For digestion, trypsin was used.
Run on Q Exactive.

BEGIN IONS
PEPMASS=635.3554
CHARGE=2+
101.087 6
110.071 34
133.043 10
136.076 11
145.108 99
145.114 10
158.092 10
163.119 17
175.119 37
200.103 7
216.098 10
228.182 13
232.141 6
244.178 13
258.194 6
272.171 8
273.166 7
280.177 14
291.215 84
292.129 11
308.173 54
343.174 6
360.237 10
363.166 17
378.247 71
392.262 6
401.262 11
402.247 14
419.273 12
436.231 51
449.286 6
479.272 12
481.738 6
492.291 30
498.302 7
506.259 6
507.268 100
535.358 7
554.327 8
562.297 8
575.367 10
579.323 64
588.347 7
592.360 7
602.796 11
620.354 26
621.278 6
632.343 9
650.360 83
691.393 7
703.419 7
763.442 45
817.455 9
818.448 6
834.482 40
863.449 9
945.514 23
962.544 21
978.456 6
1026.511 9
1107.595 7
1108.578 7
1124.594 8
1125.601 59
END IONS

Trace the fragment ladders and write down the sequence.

The precursor m/z of 635.3554 at charge 2+ translates to a neutral mass of 1268.696 Da.

y ions in order from the C-terminus, measured from water plus a proton (19.018):
y1 291.215: +272.197 = K(+144.10)
y2 378.247: +87.032 = S
y3 492.291: +114.044 = N
y4 579.323: +87.032 = S
y5 650.360: +71.037 = A
y6 763.442: +113.082 = L/I
y7 834.482: +71.040 = A
y8 962.544: +128.062 = Q
Remaining mass between the last y ion and MH+: 307.16 = Y with the terminal +144.10

Reading from the N-terminal end, the b series starts at a proton (1.007):
b1 308.173: +307.166 = Y with the terminal +144.10
b2 436.231: +128.058 = Q
b3 507.268: +71.037 = A
b4 620.354: +113.086 = L/I
b5 691.393: +71.039 = A

The assignment is (itraq4)-YQAIASNSK(itraq4), and calculation gives its mass as 1268.697 Da. The steps do not tell L from I, so the letters chosen there are not shown by the ladders.

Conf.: 0.99
Peak identities: 507.268 b3; 145.108 whole tag; 291.215 y1; 650.360 y5; 378.247 y2; 579.323 y4; 308.173 b1; 436.231 b2; 763.442 y6; 834.482 y7; 492.291 y3; 620.354 b4; 945.514 y8-NH3; 962.544 y8; 280.177 a1; 479.272 a3; 136.076 imm(Y); 360.237 y2-H2O; 817.455 y7-NH3; 632.343 y5-H2O; 562.297 y4-NH3; 200.103 internal QA; 592.360 a4; 691.393 b5